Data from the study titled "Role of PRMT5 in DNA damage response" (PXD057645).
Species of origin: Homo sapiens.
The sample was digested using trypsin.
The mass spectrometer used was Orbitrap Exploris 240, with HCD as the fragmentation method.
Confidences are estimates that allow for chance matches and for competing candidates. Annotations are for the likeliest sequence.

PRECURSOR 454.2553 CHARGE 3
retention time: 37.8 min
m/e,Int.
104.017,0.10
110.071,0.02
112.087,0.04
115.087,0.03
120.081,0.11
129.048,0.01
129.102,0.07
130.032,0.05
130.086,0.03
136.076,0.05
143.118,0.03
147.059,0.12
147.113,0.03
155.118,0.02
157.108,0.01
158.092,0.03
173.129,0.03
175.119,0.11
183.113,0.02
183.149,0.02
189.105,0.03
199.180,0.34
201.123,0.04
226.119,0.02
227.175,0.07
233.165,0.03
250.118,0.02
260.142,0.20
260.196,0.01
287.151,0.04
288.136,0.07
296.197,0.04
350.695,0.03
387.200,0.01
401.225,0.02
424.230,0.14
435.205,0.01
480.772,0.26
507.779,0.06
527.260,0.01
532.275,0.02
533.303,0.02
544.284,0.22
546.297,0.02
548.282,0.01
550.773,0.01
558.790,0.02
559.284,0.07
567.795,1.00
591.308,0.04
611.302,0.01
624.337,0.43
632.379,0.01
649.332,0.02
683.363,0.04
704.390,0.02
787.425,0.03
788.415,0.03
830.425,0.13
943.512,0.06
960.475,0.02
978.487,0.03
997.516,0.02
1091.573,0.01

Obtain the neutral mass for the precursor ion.
The expression (m/z − 1.00728) × 3 evaluates to 1359.744 Da.

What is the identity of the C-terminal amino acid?
The residue is arginine (R).

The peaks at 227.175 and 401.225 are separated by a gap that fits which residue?
The observed gap, 174.050, agrees with the residue mass of cysteine (C) with propionamide, 174.046.

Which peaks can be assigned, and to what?
y1 (175.12), y5 (544.28), y6^2 (350.70), y7^2 (424.23), y8^2 (480.77), y9^2 (567.80), y10^2 (624.34), b2 (227.18), b3 (401.23), y1-H2O (157.11), y1-NH3 (158.09), y5-NH3 (527.26), y6-NH3 (683.36), y7-NH3 (830.43), y8-NH3 (943.51), y9-H2O^2 (558.79), y9-NH3^2 (559.28), a2 (199.18), internal PQ (226.12), internal LC[Propionamide]-CO (260.14), internal LC[Propionamide] (288.14), internal C[Propionamide]LF (435.21), internal C[Propionamide]LFR (591.31), R-NH3 immonium (112.09), F immonium (120.08)

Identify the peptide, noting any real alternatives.
ILC[Propionamide]LFRPQSGR
Estimated probability: 90%

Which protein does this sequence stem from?
5-hydroxymethyl-dUMP N-hydrolase (DNPH1, O43598), residues 115 to 125.

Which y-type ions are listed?
y1, y5, y6, y7, y8, y9 and y10.

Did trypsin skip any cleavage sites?
Missed sites: 0.